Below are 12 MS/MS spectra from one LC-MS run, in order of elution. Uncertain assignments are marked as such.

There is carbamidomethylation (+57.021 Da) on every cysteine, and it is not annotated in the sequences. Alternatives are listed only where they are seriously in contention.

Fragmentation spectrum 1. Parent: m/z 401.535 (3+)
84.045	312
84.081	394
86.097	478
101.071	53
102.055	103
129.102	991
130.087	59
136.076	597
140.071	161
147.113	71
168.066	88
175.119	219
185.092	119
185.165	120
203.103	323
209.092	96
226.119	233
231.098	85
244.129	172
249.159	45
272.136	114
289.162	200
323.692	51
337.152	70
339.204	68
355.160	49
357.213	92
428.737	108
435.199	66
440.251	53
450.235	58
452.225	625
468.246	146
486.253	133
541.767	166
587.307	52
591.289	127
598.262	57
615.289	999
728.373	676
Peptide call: TEDKLYYNR picked at isotope +1
Chance of being right: 0.99
Mods: none
Theoretical neutral mass: 1200.5775 Da
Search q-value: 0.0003
Protein match: Putative TonB dependent receptor (PBR_1295, D8DTP4)
Peak assignments:
y1: 175.119
y2: 289.162
y3: 452.225
y4: 615.289
y5: 728.373
y6(2+): 428.737
y7(2+): 486.253
b2: 231.098
b5: 587.307
y2-17: 272.136
y3-17: 435.199
y4-17: 598.262
y8-18(2+): 541.767
a2: 203.103
internal DK: 244.129
internal DKL: 357.213
imm. E-18: 84.045
imm. K-17: 84.081
imm. L/I: 86.097
imm. E: 102.055
imm. Y: 136.076

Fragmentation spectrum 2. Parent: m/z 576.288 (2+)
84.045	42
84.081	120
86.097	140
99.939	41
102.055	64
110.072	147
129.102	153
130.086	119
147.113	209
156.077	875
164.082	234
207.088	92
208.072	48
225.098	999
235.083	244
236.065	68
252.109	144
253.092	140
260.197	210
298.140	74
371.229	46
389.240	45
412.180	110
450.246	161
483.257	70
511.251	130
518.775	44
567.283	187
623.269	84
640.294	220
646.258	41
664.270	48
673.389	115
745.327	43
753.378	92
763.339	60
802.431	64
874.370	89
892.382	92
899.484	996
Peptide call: N(+0.98)HPEANVEIK
Chance of being right: 0.99
Mods: deamidation on N1
Theoretical neutral mass: 1150.5619 Da
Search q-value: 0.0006
Protein match: Putative immunoreactive 43 kDa antigen PG32 (PBR_2501, D8DZE1)
Peak assignments:
y1: 147.113
y2: 260.197
y3: 389.240
y6: 673.389
y7: 802.431
y8: 899.484
y8(2+): 450.246
y9(2+): 518.775
b2: 253.092
b6: 664.270
b7: 763.339
b8: 892.382
y1-18: 129.102
y1-17: 130.086
y3-18: 371.229
b2-18: 235.083
b2-17: 236.065
b6-18: 646.258
b7-18: 745.327
b8-18: 874.370
a2: 225.098
parent-18(2+): 567.283
internal PEA: 298.140
internal PEAN: 412.180
internal PEANV: 511.251
internal PEANVE: 640.294
imm. E-18: 84.045
imm. K-17: 84.081
imm. L/I: 86.097
imm. E: 102.055
imm. H: 110.072

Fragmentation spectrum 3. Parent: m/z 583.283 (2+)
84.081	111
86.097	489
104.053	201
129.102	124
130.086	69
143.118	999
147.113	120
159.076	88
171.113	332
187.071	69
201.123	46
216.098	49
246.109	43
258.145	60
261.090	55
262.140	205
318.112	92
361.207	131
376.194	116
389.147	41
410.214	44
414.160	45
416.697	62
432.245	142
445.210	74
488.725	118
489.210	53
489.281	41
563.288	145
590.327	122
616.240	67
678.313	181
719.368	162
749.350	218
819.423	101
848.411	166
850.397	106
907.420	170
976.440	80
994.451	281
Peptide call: GLSGTADMAVDK picked at isotope +1
Chance of being right: 0.99
Mods: none
Theoretical neutral mass: 1163.5492 Da
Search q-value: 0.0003
Protein match: Putative polysaccharide biosynthesis protein (PBR_2418, D8DUL9)
Peak assignments:
y1: 147.113
y2: 262.140
y3: 361.207
y4: 432.245
y5: 563.288
y6: 678.313
y7: 749.350
y8: 850.397
y9: 907.420
y10: 994.451
b2: 171.113
b3: 258.145
y1-18: 129.102
y1-17: 130.086
y8-18(2+): 416.697
y9-18(2+): 445.210
y10-18: 976.440
y10-18(2+): 488.725
a2: 143.118
internal GT: 159.076
internal AD: 187.071
internal LS: 201.123
internal SGT: 246.109
internal ADM: 318.112
internal ADMA: 389.147
imm. K-17: 84.081
imm. L/I: 86.097
imm. M: 104.053

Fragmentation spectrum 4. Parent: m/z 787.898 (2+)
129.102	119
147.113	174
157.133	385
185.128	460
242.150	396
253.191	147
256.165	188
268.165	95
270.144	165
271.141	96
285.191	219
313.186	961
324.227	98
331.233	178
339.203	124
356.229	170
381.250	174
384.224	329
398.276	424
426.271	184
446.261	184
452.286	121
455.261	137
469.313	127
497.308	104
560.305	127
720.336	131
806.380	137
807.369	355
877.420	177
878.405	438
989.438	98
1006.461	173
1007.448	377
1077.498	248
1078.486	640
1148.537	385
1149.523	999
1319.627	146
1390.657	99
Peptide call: ALAGIAAEASCNN(+0.98)AIK
Chance of being right: 0.95
Mods: deamidation on N13
Theoretical neutral mass: 1573.7770 Da
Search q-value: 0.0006
Protein match: Outer membrane protein (PBR_0330, D8DXY1)
Peak assignments:
y1: 147.113
y3: 331.233
y4: 446.261
y5: 560.305
y6: 720.336
y7: 807.369
y8: 878.405
y9: 1007.448
y10: 1078.486
y11: 1149.523
y13: 1319.627
y14: 1390.657
b2: 185.128
b3: 256.165
b4: 313.186
b5: 426.271
b6: 497.308
y1-18: 129.102
y9-18: 989.438
a2: 157.133
a4: 285.191
a5: 398.276
a6: 469.313
internal LAG: 242.150

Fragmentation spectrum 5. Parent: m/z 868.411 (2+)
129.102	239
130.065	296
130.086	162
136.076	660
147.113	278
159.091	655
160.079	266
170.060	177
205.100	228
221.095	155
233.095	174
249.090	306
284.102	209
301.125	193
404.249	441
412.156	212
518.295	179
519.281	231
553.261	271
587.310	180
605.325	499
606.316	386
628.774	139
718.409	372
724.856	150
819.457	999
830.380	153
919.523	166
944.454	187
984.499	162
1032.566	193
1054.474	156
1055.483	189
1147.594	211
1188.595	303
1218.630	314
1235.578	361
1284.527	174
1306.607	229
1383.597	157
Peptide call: WNQAYQN(+0.98)YIDQYK picked at isotope +1
Chance of being right: 0.50
Other candidates: WNQAYQ(+0.98)NYIDQYK picked at isotope +1 (0.05); none of these (0.45)
Peak assignments, assuming the first:
y1: 147.113
y4: 553.261
y7: 944.454
y9: 1235.578
y10: 1306.607
b2: 301.125
y1-18: 129.102
y1-17: 130.086
y8-18: 1054.474
y8-17: 1055.483
b2-17: 284.102
b3-17: 412.156
imm. Y: 136.076
imm. W: 159.091

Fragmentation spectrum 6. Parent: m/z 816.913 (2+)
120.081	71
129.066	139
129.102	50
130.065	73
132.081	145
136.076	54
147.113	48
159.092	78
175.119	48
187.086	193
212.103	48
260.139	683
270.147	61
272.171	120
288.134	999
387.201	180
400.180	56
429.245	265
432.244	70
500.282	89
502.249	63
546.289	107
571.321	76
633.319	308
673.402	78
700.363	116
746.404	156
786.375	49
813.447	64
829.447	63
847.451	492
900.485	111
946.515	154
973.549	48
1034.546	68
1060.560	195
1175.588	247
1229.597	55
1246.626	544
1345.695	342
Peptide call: TWVADNVTLSNGS(+27.99)IK
Chance of being right: 0.85
Other candidates: none of these (0.15)
Mods: formylation on S13
Theoretical neutral mass: 1631.8155 Da
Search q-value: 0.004
Protein match: Type IV secretion system putative lipoprotein virB7 (PBR_0329, D8DXY0)
Peak assignments:
y1: 147.113
y4: 432.244
y5: 546.289
y6: 633.319
y7: 746.404
y8: 847.451
y9: 946.515
y10: 1060.560
y11: 1175.588
y12: 1246.626
y13: 1345.695
b2: 288.134
b3: 387.201
b7: 786.375
y1-18: 129.102
y8-18: 829.447
y12-17: 1229.597
a2: 260.139
internal VADN: 400.180
imm. W: 159.092

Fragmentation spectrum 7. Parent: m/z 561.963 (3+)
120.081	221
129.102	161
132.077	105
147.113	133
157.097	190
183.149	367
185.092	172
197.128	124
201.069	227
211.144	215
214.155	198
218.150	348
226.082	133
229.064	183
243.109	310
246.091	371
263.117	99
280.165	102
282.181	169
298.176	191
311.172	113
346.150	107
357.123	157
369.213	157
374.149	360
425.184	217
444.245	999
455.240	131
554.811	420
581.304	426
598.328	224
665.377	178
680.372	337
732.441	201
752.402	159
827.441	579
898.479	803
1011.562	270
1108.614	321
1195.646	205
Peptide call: MNQISPLAFVHPEAK picked at isotope +2
Chance of being right: 0.99
Mods: none
Theoretical neutral mass: 1680.8658 Da
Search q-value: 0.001
Protein match: Acyl-(Acyl-carrier-protein)-UDP-N-acetylglucosamine O-acyltransferase (lpxA, D8DWV3)
Peak assignments:
y1: 147.113
y2: 218.150
y4: 444.245
y5: 581.304
y6: 680.372
y7: 827.441
y8: 898.479
y9: 1011.562
y10: 1108.614
y10(2+): 554.811
y11: 1195.646
y11(2+): 598.328
b2: 246.091
b3: 374.149
y1-18: 129.102
b2-17: 229.064
b3-17: 357.123
a3: 346.150
internal SP-28: 157.097
internal PL-28: 183.149
internal SP: 185.092
internal PL: 211.144
internal NQ: 243.109
internal ISP-18: 280.165
internal PLA: 282.181
internal ISP: 298.176
internal SPLA: 369.213
internal AFVH: 455.240
internal PLAFVH: 665.377
imm. F: 120.081

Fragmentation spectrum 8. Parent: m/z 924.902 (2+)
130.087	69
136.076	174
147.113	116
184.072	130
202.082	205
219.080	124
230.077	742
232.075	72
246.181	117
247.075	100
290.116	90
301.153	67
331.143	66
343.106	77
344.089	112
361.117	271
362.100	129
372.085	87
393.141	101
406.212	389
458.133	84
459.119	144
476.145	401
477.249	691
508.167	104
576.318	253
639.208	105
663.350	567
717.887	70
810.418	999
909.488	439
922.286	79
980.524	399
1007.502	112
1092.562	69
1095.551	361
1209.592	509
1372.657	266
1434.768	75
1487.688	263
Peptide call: NDMDYNDAVFSVACVK picked at isotope +1
Chance of being right: 0.99
Mods: only the fixed ones
Theoretical neutral mass: 1846.7866 Da
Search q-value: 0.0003
Protein match: Putative lipoprotein (PBR_1957, D8DWC7)
Peak assignments:
y1: 147.113
y2: 246.181
y3: 406.212
y4: 477.249
y5: 576.318
y6: 663.350
y7: 810.418
y8: 909.488
y9: 980.524
y10: 1095.551
y11: 1209.592
y12: 1372.657
y13: 1487.688
b2: 230.077
b3: 361.117
b4: 476.145
b5: 639.208
y1-17: 130.087
b3-18: 343.106
b3-17: 344.089
b4-18: 458.133
b4-17: 459.119
b8-17: 922.286
a2: 202.082
internal DM-28: 219.080
internal AC: 232.075
internal DM: 247.075
internal VAC: 331.143
internal DMD: 362.100
internal DYN: 393.141
internal DYND: 508.167
imm. Y: 136.076

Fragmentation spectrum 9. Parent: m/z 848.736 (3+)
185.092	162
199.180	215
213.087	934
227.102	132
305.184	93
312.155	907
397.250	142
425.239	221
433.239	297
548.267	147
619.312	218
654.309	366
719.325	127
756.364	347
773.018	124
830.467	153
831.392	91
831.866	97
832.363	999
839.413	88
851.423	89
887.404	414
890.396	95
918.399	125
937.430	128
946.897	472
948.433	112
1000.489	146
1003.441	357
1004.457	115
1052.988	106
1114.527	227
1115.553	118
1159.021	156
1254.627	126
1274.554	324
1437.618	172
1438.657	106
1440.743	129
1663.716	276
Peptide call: IIPDVLGGDPEYCNIMHADGAGTK picked at isotope +1
Chance of being right: 0.99
Mods: only the fixed ones
Theoretical neutral mass: 2542.1832 Da
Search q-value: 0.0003
Protein match: Phosphoribosylformylglycinamidine cyclo-ligase (purM, D8DWU8)
Peak assignments:
y3: 305.184
y5: 433.239
y6: 548.267
y7: 619.312
y8: 756.364
y9: 887.404
y10: 1000.489
y11: 1114.527
y12: 1274.554
y13: 1437.618
y13(2+): 719.325
y15: 1663.716
y15(2+): 832.363
y17(2+): 918.399
y18(2+): 946.897
y19(2+): 1003.441
y20(2+): 1052.988
y22(2+): 1159.021
y22(3+): 773.018
a2: 199.180
internal PD-28: 185.092
internal PD: 213.087
internal PE: 227.102
internal PDV: 312.155
internal IPDV: 425.239

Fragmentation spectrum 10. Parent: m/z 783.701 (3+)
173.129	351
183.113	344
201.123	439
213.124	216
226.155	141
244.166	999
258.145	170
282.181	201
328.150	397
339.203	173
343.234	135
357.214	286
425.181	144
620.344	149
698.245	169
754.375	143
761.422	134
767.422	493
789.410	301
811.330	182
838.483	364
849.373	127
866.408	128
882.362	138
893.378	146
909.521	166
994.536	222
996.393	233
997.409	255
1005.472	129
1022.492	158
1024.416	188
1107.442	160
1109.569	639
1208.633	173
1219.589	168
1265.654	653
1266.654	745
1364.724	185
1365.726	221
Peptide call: EPLDQDFMEHFSKQIEEVK
Chance of being right: 0.15
Other candidates: TSDAVLDNWQTDDVSAILS(+27.99)DR (0.15); TSDAVLDNWQTDDVS(+27.99)AILSDR (0.15); none of these (0.55)
Peak assignments, assuming the first:
y16(2+): 1005.472
y3-18: 357.214

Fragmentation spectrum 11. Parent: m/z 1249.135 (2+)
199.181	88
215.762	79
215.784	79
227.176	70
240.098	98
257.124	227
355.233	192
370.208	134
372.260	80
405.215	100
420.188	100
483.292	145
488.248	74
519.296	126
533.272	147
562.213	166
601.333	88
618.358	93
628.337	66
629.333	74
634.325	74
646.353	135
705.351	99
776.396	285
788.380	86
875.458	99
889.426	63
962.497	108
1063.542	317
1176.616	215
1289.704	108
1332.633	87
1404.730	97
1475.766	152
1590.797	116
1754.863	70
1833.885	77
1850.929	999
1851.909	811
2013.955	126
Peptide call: ILQQYPYDADIITSVAADLMQK picked at isotope +1
Chance of being right: 0.99
Mods: none
Theoretical neutral mass: 2495.2618 Da
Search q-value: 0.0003
Protein match: Tetratricopeptide repeat domain protein (PBR_2764, D8DZ51)
Peak assignments:
y4: 519.296
y5: 634.325
y6: 705.351
y7: 776.396
y8: 875.458
y9: 962.497
y10: 1063.542
y11: 1176.616
y12: 1289.704
y13: 1404.730
y14: 1475.766
y15: 1590.797
y17: 1850.929
y18: 2013.955
b2: 227.176
b3: 355.233
b4: 483.292
b5: 646.353
y17-17: 1833.885
b5-18: 628.337
b5-17: 629.333
a2: 199.181
a5: 618.358
internal QQ: 257.124
internal LQQ: 370.208
internal QQY: 420.188
internal LQQY: 533.272
internal PYDAD: 562.213

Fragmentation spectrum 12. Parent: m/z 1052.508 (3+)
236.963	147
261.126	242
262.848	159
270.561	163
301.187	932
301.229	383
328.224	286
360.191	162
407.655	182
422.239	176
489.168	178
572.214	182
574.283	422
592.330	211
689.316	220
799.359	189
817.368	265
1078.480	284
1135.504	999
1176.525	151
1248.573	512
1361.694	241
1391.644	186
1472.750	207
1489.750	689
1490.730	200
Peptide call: TILYTLN(+0.98)PCANEVIATMLGNFQDGSEPGK picked at isotope +1
Chance of being right: 0.45
Other candidates: TILYTLNPCAN(+0.98)EVIATMLGNFQDGSEPGK picked at isotope +1 (0.45)
Protein match: Uronate isomerase (uxaC, D8DWI0)
Peak assignments, assuming the first:
y3: 301.187
y6: 574.283
y7: 689.316
y8: 817.368
y10: 1078.480
y11: 1135.504
y12: 1248.573
b3: 328.224
b5: 592.330
b12: 1391.644
b13: 1490.730
y8-18: 799.359
internal PCANE: 572.214

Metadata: The sample material stems from Segatella baroniae B14. Conditions of this sample: strain: B14; material: cells; medium: M2-B. Protease for the digest: trypsin. Fragmentation by HCD; spectra measured on Q Exactive HF.